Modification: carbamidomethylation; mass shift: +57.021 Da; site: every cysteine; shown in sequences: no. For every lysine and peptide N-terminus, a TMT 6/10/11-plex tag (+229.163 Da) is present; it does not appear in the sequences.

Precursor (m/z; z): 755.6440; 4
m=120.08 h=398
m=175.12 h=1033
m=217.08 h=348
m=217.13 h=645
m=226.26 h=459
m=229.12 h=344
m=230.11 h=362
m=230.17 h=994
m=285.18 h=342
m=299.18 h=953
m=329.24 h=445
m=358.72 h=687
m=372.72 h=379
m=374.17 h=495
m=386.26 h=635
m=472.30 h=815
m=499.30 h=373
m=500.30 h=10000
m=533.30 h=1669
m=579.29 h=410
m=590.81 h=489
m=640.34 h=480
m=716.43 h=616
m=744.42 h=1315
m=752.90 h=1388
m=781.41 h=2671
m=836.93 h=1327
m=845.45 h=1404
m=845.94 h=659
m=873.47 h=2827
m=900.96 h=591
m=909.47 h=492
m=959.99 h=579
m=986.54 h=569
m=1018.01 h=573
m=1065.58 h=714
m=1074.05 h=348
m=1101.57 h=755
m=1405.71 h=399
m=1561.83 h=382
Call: VGNPFELDTQQGPQVDKEQFER - 0.99
Modified residues: only the fixed ones | Elemental formula: C127[13C]8H209N33[15N]2O43 | Monoisotopic mass: 3018.5453 Da | Explained intensity: 83% | From protein: Aldehyde dehydrogenase X, mitochondrial (ALDH1B1, P30837) | Residues: 348-369
Peak identities: 500.30 = b3; 873.47 = b6; 781.41 = y11^2; 533.30 = y6^2; 752.90 = y10^2; 836.93 = y12-NH3^2; 744.42 = b5; 175.12 = y1; 230.17 = cleaved tag; 472.30 = a3; 1101.57 = b8; 1065.58 = y6; 386.26 = b2; 716.43 = a5; 900.96 = y13-NH3^2; 959.99 = y14^2; 986.54 = b7; 374.17 = internal PFE; 909.47 = y13^2; 590.81 = y7^2; 640.34 = y8^2; 329.24 = b1; 579.29 = y4; 120.08 = immonium F; 1561.83 = y11; 230.11 = internal TQ; 217.08 = internal DT; 1074.05 = y16^2; 229.12 = internal LD

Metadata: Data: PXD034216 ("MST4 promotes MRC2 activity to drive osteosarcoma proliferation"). Species: Homo sapiens. Recorded for this sample: strain: SaOS-2; material: osteosarcoma cells; tmt mix: MST4 overexpression and empty vector control, three replicates each. Protease used: trypsin. MS/MS on Orbitrap Fusion, fragmentation by HCD.